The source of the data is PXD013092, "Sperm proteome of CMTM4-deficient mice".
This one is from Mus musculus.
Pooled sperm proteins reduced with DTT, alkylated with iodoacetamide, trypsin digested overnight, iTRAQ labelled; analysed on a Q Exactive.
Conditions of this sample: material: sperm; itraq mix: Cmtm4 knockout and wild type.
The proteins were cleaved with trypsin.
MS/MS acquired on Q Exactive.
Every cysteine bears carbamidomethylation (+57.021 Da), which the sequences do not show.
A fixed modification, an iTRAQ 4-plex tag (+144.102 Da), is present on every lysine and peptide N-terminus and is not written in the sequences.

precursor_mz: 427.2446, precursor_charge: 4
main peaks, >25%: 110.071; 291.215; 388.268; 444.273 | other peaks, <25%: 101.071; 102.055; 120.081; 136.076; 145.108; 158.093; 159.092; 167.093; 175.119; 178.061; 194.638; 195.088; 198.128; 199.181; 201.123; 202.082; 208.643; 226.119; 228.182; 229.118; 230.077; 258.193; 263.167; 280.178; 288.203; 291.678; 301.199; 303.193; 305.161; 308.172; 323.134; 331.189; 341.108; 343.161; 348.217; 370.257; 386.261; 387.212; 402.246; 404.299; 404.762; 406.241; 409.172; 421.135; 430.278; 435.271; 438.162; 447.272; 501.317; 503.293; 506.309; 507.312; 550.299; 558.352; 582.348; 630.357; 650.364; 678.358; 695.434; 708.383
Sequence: WLPQNDLLGHPK (very strong)
Chemical formula: C74[13C]6H124N20[15N]2O19
Theoretical neutral mass: 1704.9555 Da
Explained intensity: 70%
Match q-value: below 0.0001
Order not shown by the fragments: P3-D6
Interpreted peaks:
- imm(Q), 101.071
- imm(H), 110.071
- intact tag, 145.108
- imm(W), 159.092
- internal GH-CO, 167.093
- y(2)++, 194.638
- internal GH, 195.088
- internal DL-CO, 201.123
- internal ND-CO, 202.082
- internal PQ, 226.119
- internal DL, 229.118
- internal ND, 230.077
- y(3)++, 263.167
- y(1), 291.215
- y(4)++, 291.678
- a(1), 303.193
- internal LGH, 308.172
- b(1), 331.189
- internal NDL, 343.161
- y(5)++, 348.217
- y(2)-H2O, 370.257
- y(2), 388.268
- y(6)++, 404.762
- b(2), 444.273
- y(4), 582.348
- y(5), 695.434
- b(11)++, 708.383